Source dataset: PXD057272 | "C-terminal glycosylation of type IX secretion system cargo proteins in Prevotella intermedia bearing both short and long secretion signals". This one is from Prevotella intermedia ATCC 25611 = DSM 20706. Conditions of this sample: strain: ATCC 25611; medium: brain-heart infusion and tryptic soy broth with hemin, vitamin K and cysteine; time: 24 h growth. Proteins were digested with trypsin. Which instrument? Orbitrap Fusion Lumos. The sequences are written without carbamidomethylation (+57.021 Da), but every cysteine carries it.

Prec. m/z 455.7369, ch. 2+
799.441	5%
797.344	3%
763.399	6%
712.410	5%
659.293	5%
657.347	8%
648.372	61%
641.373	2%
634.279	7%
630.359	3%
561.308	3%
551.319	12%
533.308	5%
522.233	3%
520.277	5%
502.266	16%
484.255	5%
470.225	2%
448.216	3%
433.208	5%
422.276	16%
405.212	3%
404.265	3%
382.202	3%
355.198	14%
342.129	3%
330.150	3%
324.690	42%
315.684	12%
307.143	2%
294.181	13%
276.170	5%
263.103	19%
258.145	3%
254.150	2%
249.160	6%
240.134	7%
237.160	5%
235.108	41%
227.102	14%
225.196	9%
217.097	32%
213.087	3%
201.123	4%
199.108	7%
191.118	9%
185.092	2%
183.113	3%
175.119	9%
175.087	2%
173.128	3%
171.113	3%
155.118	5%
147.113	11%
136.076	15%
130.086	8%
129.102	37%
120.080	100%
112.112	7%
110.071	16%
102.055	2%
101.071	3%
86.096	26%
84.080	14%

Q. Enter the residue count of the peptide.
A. 7 residues in total.

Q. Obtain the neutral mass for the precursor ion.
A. Take the m/z, subtract 1.00728, multiply what remains by 2, and you get 909.459 Da.

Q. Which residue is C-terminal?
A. Lysine, written K.

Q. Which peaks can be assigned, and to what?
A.
y1 +K	147.113
y2 +F	294.181
y3 +K	422.276
y4 +E	551.319
y5 +P	648.372
y5(2+)	324.690
y6 +D	763.399
y6(2+)	382.202
b2 +FD	263.103
y1-H2O	129.102
y1-NH3	130.086
y2-H2O	276.170
y3-H2O	404.265
y4-H2O	533.308
y5-H2O	630.359
y5-H2O(2+)	315.684
a2	235.108
internal DP-CO	185.092
internal PE-CO	199.108
internal DP	213.087
internal PE	227.102
internal EK-H2O	240.134
internal EK	258.145
internal DPE	342.129
internal PEK	355.198
internal EKF	405.212
internal DPEK	470.225
internal PEKF	502.266
Imm-K-NH3	84.080
Imm-E	102.055
Imm-F	120.080

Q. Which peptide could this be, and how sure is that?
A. {"FDPEKFK": 0.99}

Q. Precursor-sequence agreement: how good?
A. Error -0.4 ppm vs. calculated m/z 455.7371.